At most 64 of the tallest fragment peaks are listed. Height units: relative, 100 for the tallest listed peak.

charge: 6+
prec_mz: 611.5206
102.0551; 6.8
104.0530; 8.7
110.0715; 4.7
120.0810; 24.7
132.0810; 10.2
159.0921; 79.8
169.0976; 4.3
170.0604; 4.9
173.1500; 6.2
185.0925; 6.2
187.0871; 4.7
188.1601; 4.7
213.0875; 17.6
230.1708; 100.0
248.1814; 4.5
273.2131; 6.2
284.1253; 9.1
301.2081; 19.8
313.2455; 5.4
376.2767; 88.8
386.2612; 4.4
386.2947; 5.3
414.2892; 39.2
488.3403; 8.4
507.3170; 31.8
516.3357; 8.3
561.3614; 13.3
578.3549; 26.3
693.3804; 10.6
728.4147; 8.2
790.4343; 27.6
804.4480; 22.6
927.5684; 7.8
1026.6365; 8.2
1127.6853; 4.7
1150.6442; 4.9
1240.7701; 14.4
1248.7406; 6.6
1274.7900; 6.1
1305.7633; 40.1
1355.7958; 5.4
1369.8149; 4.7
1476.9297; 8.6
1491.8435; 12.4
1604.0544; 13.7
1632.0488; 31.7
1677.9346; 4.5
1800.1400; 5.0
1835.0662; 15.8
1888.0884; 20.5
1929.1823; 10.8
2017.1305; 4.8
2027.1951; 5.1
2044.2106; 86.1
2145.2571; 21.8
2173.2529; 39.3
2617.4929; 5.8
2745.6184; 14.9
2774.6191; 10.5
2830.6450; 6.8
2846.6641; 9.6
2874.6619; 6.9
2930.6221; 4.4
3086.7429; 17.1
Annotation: 376.2767 is y1, 507.3170 is y2, 578.3549 is y3, 693.3804 is y4, 790.4343 is y5, 1248.7406 is y7, 1305.7633 is y8, 1491.8435 is y9, 301.2081 is b1, 414.2892 is b2, 561.3614 is b3, 804.4480 is b5, 1274.7900 is b7, 1632.0488 is b8, 1800.1400 is b10, 1929.1823 is b11, 2044.2106 is b12, 2173.2529 is b13, 2874.6619 is b17, 3086.7429 is b19, 2027.1951 is b12-NH3, 273.2131 is a1, 386.2947 is a2, 1604.0544 is a8, 2145.2571 is a13, 2846.6641 is a17, 169.0976 is int. PA, 185.0925 is int. PD-CO, 213.0875 is int. PD, 284.1253 is int. PDA, 516.3357 is int. GK[+229.1629]T, 102.0551 is imm. E, 104.0530 is imm. M, 120.0810 is imm. F, 159.0921 is imm. W, 230.1708 is tag ion
Interpretation: [+229.1629]-ALFQDIK[+229.1629]K[+229.1629]PAEDEWGK[+229.1629]TPDAMK[+229.1629]
Estimated confidence: confident, 99%
Other contenders: n/a
Modified residues: a TMT 6/10/11-plex tag on the N-terminus, a TMT 6/10/11-plex tag on K7, a TMT 6/10/11-plex tag on K8, a TMT 6/10/11-plex tag on K16 and a TMT 6/10/11-plex tag on K22 | Explained intensity: 80% | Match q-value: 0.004 | Source protein: Ferritin light chain (FTL, P02792) | Protein positions: 77-98 | Observed mass: 3663.080 Da | Order taken from the database: Q4-D5, I6-K7, P9-A10, K16-T17

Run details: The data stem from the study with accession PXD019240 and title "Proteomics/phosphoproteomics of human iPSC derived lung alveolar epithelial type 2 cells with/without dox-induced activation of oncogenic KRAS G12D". Organism(s): Homo sapiens. Sample details: strain: iPSC line with NKX2-1 GFP and SFTPC tdTomato reporters; material: iPSC-derived alveolar epithelial type 2 cells; genotype: doxycycline-inducible KRAS G12D in AAVS1; extract: whole proteome; tmt mix: doxycycline vs vehicle. The proteins had been digested by trypsin. Spectrometer: Q Exactive HF-X. The peak lists were processed by MaxQuant, which moves fragments of known charge to their 1+ m/z.